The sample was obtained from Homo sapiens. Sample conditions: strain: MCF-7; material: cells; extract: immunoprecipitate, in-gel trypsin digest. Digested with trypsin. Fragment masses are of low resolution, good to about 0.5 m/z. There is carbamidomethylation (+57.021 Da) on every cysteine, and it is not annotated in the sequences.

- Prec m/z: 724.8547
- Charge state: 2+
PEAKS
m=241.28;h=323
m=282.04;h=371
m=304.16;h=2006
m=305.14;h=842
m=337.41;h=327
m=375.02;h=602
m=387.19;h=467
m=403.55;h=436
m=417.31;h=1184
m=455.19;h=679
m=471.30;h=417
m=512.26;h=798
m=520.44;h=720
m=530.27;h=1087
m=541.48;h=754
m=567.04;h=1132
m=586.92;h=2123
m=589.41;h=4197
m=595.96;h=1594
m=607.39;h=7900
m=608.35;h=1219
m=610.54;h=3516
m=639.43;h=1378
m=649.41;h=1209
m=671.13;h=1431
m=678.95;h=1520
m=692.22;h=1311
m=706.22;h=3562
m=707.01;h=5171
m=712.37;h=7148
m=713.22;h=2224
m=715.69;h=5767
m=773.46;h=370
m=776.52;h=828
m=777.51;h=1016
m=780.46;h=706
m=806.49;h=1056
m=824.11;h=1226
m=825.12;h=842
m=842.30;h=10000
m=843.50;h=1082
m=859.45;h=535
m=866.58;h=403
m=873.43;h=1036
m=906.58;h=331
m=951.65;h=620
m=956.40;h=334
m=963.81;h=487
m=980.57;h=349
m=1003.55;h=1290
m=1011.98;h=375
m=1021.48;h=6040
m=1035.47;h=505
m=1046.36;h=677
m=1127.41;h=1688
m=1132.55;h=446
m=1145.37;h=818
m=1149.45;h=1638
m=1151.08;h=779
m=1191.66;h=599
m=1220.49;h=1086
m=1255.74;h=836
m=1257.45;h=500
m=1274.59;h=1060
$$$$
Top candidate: DLAQDEAVW(+3.99)LER
Conf.: 0.90
Mods: oxidation to kynurenine on W9
Molecular formula: C62H97N17O23
Error: +0.4 ppm
Cleavages seen: 10 of 11
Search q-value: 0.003
From protein: DNA-3-methyladenine glycosylase (MPG, P29372)
Position in protein: 235-246
Observed mass: 1447.695 Da
What each peak is:
mz,ion
282.04,b(3)-H2O
304.16,y(2)
417.31,y(3)
607.39,y(4)
608.35,y(4) isotope
610.54,y(10)++
706.22,y(5)
715.69,precursor-H2O++
777.51,y(6)
842.30,b(8)
906.58,y(7)
1003.55,y(8)-H2O
1021.48,y(8)
1127.41,b(10)-H2O
1132.55,y(9)-NH3
1145.37,b(10)
1149.45,y(9)
1220.49,y(10)
1257.45,b(11)-NH3
1274.59,b(11)